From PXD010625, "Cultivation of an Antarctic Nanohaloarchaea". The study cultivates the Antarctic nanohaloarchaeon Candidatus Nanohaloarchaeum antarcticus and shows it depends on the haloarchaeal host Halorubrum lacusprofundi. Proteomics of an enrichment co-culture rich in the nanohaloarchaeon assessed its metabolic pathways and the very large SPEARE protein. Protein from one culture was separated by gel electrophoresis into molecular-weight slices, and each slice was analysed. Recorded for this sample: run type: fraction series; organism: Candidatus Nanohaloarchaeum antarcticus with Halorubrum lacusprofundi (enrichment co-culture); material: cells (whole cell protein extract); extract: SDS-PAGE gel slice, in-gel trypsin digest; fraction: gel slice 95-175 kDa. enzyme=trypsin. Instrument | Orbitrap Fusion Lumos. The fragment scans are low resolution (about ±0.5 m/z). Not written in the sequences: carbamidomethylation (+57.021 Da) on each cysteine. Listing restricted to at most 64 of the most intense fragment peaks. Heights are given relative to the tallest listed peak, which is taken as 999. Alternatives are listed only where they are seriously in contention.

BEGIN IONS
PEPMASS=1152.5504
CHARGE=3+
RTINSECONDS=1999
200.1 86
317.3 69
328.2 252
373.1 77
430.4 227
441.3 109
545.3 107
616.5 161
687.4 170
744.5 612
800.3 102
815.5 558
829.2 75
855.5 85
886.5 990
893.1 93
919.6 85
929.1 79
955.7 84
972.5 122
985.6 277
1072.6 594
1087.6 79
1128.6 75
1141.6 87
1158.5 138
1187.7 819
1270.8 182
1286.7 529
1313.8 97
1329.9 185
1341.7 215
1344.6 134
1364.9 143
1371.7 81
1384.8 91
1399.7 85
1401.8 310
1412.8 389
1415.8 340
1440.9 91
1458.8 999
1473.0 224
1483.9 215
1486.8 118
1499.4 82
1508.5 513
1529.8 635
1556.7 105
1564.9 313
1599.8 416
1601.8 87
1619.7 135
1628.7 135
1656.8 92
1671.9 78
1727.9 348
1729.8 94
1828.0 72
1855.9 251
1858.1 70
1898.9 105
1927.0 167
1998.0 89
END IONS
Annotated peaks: {"200.1": "b2", "317.3": "y3", "328.2": "b3", "373.1": "y8++", "430.4": "y4", "441.3": "b4", "545.3": "y5", "616.5": "y6", "687.4": "y7", "744.5": "y8", "815.5": "y9", "886.5": "y10", "893.1": "b18++", "919.6": "b19-H2O++", "985.6": "y11", "1072.6": "y12", "1141.6": "b11", "1187.7": "y13", "1270.8": "b12", "1286.7": "y14", "1313.8": "a13", "1341.7": "b13", "1364.9": "y30++", "1384.8": "y15-NH3 or a14", "1401.8": "y15", "1412.8": "b14", "1458.8": "y16", "1473.0": "y32++", "1483.9": "b15", "1499.4": "y33-H2O++", "1508.5": "y33++", "1529.8": "y17", "1564.9": "y34++", "1628.7": "y35++", "1671.9": "y19", "1727.9": "b17", "1855.9": "b19", "1858.1": "y21", "1927.0": "b20", "1998.0": "b21"}
Peptide call: AQQIADTAGEREAAADEGAAAGDVDSVAAGAADIAAR
P(correct): 0.99
Elemental formula: C139H227N45O58 | Theoretical neutral mass: 3454.6197 Da | Precursor error: +2.8 ppm | Matched intensity: 79% | Bonds covered: 29 of 36 | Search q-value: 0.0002 | Precursor neutral mass: 3454.629 Da